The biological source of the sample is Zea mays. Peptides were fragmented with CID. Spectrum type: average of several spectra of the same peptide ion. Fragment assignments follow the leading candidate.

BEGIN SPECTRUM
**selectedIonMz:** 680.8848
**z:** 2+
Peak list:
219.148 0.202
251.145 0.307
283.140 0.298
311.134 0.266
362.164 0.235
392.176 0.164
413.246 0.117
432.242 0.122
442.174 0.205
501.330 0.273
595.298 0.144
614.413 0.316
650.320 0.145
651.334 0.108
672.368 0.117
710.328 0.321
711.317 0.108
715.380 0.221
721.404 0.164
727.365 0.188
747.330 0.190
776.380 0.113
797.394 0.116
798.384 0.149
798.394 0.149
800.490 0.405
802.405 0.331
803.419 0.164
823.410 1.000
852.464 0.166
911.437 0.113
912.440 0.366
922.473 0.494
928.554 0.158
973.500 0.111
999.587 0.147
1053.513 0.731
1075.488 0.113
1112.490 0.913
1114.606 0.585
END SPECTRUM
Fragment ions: a(2) (219.148), b(3) (362.164), int(WLL) (413.246), y(4) (501.330), y(5) (614.413), precursor-NH3++ (672.368), b(6) (747.330), y(6) (800.490), y(7) (928.554), b(8) (973.500), y(8) (999.587), y(9) (1114.606)
ID: FVDAQWLLIQK [99%]
Formula: C66H101N15O16
Monoisotopic mass: 1359.7551 Da